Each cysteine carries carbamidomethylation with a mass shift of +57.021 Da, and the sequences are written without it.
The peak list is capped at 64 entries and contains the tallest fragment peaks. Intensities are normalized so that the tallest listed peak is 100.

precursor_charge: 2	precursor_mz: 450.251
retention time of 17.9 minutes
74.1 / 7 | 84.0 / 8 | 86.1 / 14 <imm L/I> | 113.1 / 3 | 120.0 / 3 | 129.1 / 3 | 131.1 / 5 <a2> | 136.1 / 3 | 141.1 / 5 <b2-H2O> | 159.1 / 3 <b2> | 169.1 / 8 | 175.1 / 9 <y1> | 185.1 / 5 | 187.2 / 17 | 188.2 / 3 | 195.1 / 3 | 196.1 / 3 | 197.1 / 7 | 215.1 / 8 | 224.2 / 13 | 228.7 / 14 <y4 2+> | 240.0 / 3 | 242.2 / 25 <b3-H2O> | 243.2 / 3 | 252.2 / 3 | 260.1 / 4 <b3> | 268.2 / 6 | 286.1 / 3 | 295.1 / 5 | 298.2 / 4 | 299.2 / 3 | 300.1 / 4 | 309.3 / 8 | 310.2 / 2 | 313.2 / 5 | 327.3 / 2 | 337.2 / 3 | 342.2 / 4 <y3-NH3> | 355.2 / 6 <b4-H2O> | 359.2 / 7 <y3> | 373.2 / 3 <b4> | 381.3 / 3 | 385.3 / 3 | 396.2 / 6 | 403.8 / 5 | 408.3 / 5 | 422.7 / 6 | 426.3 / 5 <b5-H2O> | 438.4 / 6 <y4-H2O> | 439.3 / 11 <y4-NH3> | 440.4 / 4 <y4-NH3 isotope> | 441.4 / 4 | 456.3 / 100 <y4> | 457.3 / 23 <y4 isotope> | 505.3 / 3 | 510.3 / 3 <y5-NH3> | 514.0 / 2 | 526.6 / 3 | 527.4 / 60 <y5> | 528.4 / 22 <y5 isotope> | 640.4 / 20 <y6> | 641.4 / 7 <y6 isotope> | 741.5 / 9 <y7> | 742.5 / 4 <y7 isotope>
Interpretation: GTTLAPPSR
Match confidence: 99%
Other contenders: -
PTMs: none; Elemental formula: C38H66N12O13; Cleavages seen: 6 of 8; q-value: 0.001; Organism: Toxoplasma gondii; Observed mass: 898.487 Da; Order not shown by the fragments: G1-T2, P7-S8

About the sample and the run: The analysed material came from Toxoplasma gondii. For digestion, trypsin was used. What were the spectra measured on? Orbitrap Eclipse. Fragment tolerance: 0.5 m/z.